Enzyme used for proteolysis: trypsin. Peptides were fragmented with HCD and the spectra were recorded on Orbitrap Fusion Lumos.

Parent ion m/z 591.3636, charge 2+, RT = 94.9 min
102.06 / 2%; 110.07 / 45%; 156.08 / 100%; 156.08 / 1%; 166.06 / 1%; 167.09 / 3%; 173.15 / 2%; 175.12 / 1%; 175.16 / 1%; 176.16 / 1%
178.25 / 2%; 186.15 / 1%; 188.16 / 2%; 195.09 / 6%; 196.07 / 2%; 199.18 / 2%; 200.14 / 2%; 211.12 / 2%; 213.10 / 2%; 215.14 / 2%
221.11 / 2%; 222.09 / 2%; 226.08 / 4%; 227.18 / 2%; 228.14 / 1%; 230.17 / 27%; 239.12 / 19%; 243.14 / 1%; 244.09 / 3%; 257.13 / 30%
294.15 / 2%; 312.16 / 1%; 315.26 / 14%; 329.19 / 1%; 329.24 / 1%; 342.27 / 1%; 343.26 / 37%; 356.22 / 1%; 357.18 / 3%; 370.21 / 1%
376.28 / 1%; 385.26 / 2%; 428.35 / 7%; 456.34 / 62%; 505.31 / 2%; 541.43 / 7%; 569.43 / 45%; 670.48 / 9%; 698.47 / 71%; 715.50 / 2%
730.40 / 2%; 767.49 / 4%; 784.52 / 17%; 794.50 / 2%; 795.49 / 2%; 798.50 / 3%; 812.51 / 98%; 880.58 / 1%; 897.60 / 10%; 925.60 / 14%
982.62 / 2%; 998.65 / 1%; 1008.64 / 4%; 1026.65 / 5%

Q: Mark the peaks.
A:
- 102.06: immonium E
- 110.07: immonium H
- 156.08: y1+
- 199.18: int. LL-CO
- 200.14: int. QV-CO
- 215.14: int. LT
- 227.18: int. LL
- 228.14: int. QV
- 230.17: intact tag
- 239.12: y2-H2O+
- 257.13: y2+
- 315.26: a1+
- 343.26: b1+
- 357.18: int. EQV
- 370.21: y3+
- 784.52: a5+
- 794.50: b5-H2O+
- 795.49: b5-NH3+
- 812.51: b5+
- 897.60: a6+
- 925.60: b6+
- 998.65: a7+
- 1008.64: b7-H2O+
- 1026.65: b7+

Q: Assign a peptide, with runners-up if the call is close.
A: [TMT6plex]-LEQVLLTH
Match confidence: probable, 85%

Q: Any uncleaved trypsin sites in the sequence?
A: Zero missed sites.

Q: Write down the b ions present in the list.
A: b1, b5, b6 and b7.

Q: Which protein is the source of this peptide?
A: Beta-lactamase domain protein (Dhaf_4526, B8FWM9), residues 62 to 69.

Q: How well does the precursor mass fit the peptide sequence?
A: Computed m/z 591.3582, giving +9.1 ppm error.